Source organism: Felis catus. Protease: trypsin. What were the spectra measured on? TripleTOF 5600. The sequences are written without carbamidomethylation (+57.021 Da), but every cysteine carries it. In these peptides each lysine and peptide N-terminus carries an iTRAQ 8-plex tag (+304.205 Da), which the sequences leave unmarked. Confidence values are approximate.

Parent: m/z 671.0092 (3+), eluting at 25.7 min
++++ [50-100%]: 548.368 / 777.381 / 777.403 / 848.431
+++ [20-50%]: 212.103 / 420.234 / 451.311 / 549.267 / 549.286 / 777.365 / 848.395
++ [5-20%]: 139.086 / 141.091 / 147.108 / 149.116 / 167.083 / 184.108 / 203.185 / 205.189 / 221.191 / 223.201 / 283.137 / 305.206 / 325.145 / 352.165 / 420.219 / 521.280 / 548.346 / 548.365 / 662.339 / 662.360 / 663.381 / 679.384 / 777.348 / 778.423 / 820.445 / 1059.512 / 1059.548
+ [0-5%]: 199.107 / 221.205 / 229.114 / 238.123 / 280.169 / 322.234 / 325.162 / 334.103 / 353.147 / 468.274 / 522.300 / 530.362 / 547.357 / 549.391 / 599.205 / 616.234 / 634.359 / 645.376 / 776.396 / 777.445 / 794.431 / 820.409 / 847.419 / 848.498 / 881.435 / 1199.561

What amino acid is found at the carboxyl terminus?
K = lysine.

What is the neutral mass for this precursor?
M = (m/z − 1.00728) × 3 = 2010.006 Da.

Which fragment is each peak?
internal-PN-CO (184.108) | internal-PN (212.103) | internal-ID (229.114) | internal-APN (283.137) | internal-SMD (334.103) | b1 (420.234) | y1 (451.311) | a2 (521.280) | y2 (548.368) | b2 (549.286) | internal-PNASMD (616.234) | a3 (634.359) | y3-H2O (645.376) | b3 (662.360) | y3 (663.381) | b4 (777.403) | y4 (794.431) | b5 (848.431) | b7 (1059.512) | b9-H2O (1199.561)

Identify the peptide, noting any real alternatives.
DEIDAPNASMDPK
How sure: 99%